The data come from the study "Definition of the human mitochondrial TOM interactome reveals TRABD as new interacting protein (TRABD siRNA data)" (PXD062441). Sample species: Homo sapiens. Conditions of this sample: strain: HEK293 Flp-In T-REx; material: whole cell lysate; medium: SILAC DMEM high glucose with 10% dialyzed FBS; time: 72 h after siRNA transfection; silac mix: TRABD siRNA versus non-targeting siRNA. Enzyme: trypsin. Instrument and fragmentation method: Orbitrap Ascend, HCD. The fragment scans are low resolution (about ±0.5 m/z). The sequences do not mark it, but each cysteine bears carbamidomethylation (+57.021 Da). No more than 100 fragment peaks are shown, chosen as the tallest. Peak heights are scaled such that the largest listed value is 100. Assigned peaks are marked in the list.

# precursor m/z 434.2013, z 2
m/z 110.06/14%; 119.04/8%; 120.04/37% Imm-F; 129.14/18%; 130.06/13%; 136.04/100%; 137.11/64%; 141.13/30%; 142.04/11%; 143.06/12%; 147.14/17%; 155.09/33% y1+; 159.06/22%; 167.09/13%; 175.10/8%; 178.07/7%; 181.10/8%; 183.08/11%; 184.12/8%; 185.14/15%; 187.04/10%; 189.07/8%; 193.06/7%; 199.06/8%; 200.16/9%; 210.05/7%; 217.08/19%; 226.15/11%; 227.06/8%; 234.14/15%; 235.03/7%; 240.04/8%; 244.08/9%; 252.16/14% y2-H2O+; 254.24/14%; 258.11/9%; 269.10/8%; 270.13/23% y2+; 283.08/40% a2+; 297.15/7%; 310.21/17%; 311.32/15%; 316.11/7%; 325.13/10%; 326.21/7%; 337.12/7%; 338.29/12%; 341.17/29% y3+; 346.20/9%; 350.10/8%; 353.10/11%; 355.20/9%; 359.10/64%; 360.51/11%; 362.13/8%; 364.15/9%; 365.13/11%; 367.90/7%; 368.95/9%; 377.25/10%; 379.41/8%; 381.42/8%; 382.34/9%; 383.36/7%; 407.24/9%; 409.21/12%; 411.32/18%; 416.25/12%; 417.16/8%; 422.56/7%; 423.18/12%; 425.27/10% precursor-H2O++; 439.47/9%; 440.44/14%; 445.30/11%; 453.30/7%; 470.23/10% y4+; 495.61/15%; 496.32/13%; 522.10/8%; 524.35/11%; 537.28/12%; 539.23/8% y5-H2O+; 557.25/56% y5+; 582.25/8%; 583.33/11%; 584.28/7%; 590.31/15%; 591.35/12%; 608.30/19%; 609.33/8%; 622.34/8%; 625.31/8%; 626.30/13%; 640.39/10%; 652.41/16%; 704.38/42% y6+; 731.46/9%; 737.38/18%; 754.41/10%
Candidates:
#1 YFSEADK(+8), firm
PTMs: a heavy SILAC label on K7
Formula: C33[13C]6H54N6[15N]2O14
Monoisotopic mass: 866.3901 Da
Share of listed intensity explained: 21%
Cleavages seen: 6 of 6
Organism: Homo sapiens